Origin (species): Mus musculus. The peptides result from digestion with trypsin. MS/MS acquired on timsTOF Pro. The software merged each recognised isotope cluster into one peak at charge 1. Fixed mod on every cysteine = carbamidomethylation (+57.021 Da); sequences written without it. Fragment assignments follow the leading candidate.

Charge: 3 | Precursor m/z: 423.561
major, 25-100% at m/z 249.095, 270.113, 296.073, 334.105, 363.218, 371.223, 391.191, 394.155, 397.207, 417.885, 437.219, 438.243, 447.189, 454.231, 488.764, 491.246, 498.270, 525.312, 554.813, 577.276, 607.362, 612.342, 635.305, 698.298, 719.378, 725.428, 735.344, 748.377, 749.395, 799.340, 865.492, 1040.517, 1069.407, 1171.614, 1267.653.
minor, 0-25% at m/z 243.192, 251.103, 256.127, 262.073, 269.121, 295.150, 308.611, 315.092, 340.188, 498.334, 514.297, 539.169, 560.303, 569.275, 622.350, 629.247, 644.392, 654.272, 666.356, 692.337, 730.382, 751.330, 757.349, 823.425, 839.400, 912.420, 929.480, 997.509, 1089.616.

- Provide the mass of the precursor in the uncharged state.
  Neutral mass: 1267.661 Da; formula: (m/z − 1.00728) × 3.

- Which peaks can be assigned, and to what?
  {"525.312": "y4", "612.342": "y5 +S", "725.428": "y6 +L", "363.218": "y6^2", "929.480": "y8 +GM(+15.99)", "1171.614": "y10 +IE", "340.188": "b3 +PIE", "397.207": "b4 +G", "371.223": "y3-NH3", "865.492": "y8-CH4SO", "1040.517": "y9-H2O", "417.885": "precursor-NH3^3", "334.105": "EGM(+15.99) internal", "447.189": "IEGM(+15.99) internal"}

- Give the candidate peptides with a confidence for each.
  PIEGM(+15.99)LSHQLK
Estimated confidence: 99%
Not ruled out: none in contention

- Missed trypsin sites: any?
  Missed sites: 0.